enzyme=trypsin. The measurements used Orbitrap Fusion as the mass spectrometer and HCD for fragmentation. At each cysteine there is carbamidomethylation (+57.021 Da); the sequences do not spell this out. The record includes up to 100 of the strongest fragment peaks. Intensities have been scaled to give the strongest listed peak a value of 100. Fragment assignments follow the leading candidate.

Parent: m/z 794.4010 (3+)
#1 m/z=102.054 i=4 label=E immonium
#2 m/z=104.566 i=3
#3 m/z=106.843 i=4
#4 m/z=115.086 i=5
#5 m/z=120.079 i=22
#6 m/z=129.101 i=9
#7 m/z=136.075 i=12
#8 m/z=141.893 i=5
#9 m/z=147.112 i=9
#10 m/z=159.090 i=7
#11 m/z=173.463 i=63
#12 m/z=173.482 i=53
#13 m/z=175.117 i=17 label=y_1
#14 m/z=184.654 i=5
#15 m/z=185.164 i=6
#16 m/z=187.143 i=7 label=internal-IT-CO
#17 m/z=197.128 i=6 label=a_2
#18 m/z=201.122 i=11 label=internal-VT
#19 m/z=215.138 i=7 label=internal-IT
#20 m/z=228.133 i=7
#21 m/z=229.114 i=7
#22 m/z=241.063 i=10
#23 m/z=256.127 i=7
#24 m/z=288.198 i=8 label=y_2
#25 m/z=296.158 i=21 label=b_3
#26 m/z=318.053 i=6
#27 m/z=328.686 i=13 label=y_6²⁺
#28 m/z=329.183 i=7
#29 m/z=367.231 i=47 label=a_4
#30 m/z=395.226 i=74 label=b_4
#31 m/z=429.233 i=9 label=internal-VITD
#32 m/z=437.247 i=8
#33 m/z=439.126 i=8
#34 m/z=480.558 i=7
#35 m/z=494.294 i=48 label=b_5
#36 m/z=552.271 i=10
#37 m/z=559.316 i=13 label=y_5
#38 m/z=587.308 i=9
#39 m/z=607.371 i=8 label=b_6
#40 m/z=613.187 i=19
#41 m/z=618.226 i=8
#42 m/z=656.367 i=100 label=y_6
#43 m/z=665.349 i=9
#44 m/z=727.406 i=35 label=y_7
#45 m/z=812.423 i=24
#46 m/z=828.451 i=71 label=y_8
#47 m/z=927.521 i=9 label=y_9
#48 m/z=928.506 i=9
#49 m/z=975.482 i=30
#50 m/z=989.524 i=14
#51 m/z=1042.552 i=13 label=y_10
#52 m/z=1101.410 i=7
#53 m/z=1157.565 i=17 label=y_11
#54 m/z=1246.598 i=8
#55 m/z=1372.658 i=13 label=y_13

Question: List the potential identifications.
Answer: [Gln->pyro-Glu]-QIAVVITDGESQDDVTAPAAELR, confident, 99%

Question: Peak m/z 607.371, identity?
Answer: For m/z 607.371, the assignment is b_6: the first 6 residues (QIAVVI), charge 1+.